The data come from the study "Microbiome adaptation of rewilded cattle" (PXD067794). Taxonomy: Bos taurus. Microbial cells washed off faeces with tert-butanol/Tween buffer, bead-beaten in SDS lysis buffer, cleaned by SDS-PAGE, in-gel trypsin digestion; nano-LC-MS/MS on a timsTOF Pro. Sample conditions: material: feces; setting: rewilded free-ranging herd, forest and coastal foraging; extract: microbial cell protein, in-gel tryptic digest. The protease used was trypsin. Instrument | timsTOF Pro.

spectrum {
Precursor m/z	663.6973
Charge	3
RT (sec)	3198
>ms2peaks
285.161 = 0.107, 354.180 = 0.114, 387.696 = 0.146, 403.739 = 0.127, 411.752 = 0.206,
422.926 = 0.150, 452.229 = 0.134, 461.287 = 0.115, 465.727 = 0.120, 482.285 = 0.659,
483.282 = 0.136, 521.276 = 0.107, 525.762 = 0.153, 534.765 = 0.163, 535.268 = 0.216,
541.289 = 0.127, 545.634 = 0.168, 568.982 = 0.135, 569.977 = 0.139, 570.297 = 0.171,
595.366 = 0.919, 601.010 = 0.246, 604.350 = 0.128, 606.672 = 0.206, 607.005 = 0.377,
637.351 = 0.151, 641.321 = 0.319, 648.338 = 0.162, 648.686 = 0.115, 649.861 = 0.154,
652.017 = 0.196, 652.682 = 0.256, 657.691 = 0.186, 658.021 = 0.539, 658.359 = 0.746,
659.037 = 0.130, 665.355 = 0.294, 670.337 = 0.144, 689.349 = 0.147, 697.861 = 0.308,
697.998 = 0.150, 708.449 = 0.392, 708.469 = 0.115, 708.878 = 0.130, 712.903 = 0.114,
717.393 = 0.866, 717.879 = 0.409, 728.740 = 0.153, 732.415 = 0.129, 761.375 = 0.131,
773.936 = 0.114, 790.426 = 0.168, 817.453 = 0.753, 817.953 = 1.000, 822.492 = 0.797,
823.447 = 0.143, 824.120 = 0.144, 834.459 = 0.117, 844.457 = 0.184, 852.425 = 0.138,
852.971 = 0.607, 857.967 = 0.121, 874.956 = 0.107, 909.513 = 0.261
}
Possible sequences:
1. GNLASIHNFNVNLIIH[Carbamidomethyl]R	0.70
Neutral mass: 1988.070 Da
Explained peaks:
  411.752 y6²⁺
  452.229 internal-SIHN
  461.287 y7²⁺
  482.285 y3
  525.762 b10-H2O²⁺
  534.765 b10²⁺
  535.268 b10²⁺+i
  568.982 y14³⁺
  595.366 y4
  641.321 b12²⁺
  657.691 precursor-H2O³⁺
  658.021 precursor-NH3³⁺
  658.359 precursor-NH3³⁺+i
  689.349 b13-NH3²⁺
  697.861 b13²⁺
  708.449 y5
  708.878 y11-NH3²⁺
  717.393 y11²⁺
  773.936 y12²⁺
  817.453 y13²⁺
  817.953 y13²⁺+i
  822.492 y6
  844.457 y14-NH3²⁺
  852.971 y14²⁺
  909.513 y15²⁺